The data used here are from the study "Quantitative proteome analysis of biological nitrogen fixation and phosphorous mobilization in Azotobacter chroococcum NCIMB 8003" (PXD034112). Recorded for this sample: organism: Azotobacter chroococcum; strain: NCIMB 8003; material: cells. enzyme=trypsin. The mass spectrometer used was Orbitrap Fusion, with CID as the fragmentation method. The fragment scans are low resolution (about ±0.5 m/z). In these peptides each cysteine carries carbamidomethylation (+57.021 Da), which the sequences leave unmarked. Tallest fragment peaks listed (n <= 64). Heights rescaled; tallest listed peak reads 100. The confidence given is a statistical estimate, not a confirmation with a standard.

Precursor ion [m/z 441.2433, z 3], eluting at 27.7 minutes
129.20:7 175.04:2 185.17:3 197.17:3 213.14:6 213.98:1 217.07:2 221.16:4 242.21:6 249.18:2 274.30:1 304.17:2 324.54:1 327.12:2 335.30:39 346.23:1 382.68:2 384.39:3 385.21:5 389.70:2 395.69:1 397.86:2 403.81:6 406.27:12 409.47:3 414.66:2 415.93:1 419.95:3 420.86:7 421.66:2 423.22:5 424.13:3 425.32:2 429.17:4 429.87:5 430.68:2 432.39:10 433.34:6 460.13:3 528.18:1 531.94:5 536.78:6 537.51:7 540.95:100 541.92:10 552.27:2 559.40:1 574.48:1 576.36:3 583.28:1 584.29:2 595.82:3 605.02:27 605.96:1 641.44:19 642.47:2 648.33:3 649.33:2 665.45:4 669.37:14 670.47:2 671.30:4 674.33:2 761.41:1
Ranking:
1. IKGMMLTDKER (prob. 99%)
Formula: C55H100N16O17S2; Explained intensity: 38%; Bonds covered: 5 of 10; Precursor neutral mass: 1320.708 Da
Fragment assignments:
242.21	b2
304.17	y2
432.39	y3
540.95	y9^2
605.02	y10^2
648.33	y5